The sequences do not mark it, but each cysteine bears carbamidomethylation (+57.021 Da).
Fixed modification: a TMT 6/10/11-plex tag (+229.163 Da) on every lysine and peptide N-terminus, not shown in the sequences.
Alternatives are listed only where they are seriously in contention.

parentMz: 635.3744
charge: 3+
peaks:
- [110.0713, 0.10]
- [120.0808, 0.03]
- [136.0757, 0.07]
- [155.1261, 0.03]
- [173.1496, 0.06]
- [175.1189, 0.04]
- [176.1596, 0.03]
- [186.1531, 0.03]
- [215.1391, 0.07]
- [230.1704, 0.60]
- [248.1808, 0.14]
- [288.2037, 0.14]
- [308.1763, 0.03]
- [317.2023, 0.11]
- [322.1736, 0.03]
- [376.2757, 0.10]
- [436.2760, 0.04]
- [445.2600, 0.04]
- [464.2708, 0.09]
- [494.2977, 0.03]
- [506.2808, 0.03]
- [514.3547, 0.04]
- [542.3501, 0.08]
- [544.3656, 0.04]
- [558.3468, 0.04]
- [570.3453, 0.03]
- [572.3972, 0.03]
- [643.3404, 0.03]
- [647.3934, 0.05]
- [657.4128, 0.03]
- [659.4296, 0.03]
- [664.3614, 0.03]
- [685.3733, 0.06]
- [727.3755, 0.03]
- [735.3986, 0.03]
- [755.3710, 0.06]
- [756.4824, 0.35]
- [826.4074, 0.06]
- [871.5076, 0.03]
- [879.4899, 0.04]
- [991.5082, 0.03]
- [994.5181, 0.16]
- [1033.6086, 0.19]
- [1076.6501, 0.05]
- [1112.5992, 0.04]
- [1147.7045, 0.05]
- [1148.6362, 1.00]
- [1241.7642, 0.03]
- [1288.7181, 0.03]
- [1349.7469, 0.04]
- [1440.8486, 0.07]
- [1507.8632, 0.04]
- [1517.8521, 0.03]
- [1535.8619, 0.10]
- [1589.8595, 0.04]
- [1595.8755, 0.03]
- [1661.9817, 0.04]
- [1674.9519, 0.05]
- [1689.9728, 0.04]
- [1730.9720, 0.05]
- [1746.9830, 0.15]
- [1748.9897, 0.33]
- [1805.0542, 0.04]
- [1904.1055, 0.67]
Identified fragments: 120.0808 immonium F, 215.1391 y2, 230.1704 tag ion, 317.2023 b1, 436.2760 a2, 464.2708 b2, 542.3501 int. PSK, 570.3453 int. PKD, 572.3972 y3, 659.4296 y4, 685.3733 int. PKDD, 756.4824 y5, 871.5076 y6, 1033.6086 b5, 1148.6362 b6, 1440.8486 y9, 1661.9817 a9, 1689.9728 b9, 1904.1055 p
Ranking: {"SFPKDDPSKPV": 0.99}
Modifications: only the fixed ones | Mass error: -0.5 ppm | Explained intensity: 57% | Bonds covered: 7 of 10 | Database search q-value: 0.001 | Protein match: Large ribosomal subunit protein uL3 (RPL3, P39023) | Measured neutral mass: 1903.101 Da | Cleavage: one end was not made by the enzyme | Residues whose order the peaks leave open: P3-D5, P10-V11

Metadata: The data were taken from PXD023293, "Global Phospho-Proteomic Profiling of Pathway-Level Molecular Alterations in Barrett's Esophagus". The sample originates from Homo sapiens. Conditions of this sample: material: esophageal biopsy; multiplexed: Barrett's esophagus, paired adjacent normal and non-Barrett's control biopsies. The digest was prepared with trypsin. The mass spectrometer was Q Exactive HF-X. Charge deconvolution was applied to those fragments whose charge was readable.